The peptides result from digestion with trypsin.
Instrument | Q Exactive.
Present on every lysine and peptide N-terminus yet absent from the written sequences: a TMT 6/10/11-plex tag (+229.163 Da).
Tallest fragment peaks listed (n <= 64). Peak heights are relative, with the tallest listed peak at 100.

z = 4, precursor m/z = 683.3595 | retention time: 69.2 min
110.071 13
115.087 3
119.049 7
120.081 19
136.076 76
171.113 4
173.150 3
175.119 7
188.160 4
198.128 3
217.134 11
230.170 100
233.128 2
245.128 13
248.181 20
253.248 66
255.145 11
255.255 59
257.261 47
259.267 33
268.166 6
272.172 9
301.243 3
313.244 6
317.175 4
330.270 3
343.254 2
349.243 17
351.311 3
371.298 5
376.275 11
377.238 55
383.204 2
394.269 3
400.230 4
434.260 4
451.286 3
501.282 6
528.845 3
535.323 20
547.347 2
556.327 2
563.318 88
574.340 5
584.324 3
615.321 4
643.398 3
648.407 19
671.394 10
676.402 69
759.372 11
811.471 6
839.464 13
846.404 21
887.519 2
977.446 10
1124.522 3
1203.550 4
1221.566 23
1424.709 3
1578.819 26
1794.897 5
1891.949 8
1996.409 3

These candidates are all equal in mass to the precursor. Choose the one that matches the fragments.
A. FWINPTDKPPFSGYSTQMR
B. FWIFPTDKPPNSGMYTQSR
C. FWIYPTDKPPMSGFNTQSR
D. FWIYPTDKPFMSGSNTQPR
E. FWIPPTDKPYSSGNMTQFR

FWIYPTDKPFMSGSNTQPR, candidate D. Count the b and y ions that match: 5 for A, 4 for B, 10 for C, 17 for D and 4 for E.

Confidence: very strong, 99%
Matched peaks: 120.08: F immonium, 136.08: Y immonium, 175.12: y1, 217.13: internal PF-CO, 230.17: whole tag, 245.13: internal PF, 255.15: y2-NH3, 272.17: y2, 349.24: a1, 377.24: b1, 383.20: y3-NH3, 400.23: y3, 501.28: y4, 535.32: a2, 556.33: internal TDK-H2O, 563.32: b2, 574.34: internal TDK, 615.32: y5, 648.41: a3, 671.39: internal PTDK, 676.40: b3, 759.37: y7, 811.47: a4, 839.46: b4, 846.40: y8, 977.45: y9, 1124.52: y10, 1203.55: y11-H2O, 1221.57: y11, 1578.82: y12, 1794.90: y14, 1891.95: y15